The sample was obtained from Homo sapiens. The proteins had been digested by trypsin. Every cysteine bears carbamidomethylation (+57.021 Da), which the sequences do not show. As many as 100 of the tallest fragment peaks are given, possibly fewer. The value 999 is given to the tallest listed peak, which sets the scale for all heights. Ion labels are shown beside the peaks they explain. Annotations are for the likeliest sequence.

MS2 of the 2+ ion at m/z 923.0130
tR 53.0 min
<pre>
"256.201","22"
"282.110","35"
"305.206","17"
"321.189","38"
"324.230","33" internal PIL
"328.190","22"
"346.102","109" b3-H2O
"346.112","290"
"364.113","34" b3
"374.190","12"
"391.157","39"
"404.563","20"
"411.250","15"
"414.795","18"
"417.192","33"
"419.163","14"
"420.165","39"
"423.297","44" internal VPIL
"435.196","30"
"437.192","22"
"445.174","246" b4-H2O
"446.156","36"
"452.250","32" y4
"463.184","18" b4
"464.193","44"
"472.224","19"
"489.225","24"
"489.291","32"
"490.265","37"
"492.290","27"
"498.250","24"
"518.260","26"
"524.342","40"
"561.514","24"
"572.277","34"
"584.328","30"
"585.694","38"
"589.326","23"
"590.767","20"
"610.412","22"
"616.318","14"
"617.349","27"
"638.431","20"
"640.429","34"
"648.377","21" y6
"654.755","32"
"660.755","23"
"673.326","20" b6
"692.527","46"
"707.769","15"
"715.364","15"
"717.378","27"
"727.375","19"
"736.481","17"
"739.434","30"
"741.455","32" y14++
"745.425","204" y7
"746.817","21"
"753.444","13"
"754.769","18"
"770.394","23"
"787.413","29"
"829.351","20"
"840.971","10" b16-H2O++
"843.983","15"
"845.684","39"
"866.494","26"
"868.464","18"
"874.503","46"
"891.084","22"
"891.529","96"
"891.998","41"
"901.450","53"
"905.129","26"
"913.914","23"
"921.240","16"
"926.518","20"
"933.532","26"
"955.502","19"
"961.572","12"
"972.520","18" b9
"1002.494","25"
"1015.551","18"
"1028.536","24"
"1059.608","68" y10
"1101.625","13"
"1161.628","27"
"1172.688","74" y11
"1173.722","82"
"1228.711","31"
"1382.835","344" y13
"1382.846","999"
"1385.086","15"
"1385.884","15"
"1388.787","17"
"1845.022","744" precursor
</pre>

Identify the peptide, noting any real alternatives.
1) DM[+15.9949]TVPILVSKPPVFTGK | 99%

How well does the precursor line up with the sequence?
Taking 923.0132 as the calculated m/z, the error equals -0.2 ppm.

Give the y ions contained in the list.
y4, y6, y7, y10, y11, y13 and y14.

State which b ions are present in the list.
b3, b4, b6 and b9.

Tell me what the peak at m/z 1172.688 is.
Ion: y11. m/z: 1172.688. Corresponds to the last 11 residues (LVSKPPVFTGK), charge 1+.